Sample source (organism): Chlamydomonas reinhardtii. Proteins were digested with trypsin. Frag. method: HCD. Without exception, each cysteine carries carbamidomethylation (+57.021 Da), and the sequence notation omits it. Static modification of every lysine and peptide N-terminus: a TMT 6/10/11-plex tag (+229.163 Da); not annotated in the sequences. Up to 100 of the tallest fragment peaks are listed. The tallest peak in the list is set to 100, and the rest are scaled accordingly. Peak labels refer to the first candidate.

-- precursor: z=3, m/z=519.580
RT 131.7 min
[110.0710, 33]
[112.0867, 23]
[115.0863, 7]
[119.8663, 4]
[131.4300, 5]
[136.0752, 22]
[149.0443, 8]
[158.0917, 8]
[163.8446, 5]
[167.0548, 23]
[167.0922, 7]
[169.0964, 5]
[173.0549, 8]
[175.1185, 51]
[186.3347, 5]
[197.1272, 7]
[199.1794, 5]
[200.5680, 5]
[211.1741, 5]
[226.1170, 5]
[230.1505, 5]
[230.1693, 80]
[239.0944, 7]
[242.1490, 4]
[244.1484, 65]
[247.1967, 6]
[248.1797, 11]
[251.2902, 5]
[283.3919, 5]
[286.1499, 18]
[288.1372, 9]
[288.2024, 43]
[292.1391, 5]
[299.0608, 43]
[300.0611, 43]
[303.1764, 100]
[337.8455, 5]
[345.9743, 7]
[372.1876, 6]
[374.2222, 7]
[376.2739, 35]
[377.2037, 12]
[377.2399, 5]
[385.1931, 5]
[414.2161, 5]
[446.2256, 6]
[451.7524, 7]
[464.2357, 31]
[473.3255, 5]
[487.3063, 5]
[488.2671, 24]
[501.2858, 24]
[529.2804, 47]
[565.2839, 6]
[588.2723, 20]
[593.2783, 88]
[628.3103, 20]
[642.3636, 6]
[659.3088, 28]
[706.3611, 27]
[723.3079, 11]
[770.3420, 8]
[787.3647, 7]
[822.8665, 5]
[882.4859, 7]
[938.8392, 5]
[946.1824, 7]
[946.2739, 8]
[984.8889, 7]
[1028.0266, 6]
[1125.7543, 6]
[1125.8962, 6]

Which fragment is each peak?
175.12 → y1
303.18 → y2
723.31 → y6
377.20 → b1
464.24 → b2
593.28 → b3
706.36 → b4
158.09 → y1-NH3
286.15 → y2-NH3
588.27 → y5-CH4SO
659.31 → y6-CH4SO
787.36 → y7-CH4SO
446.23 → b2-H2O
529.28 → b3-CH4SO
642.36 → b4-CH4SO
565.28 → a3
112.09 → immonium R-NH3
230.17 → cleaved tag

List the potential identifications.
M[Oxidation]SEIQASM[Oxidation]DQR (prob. 0.99)

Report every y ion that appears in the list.
y1, y2 and y6.

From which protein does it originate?
Intraflagellar transport protein 74 (IFT74, Q6RCE1), residues 250 to 260.

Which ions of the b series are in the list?
b1, b2, b3 and b4.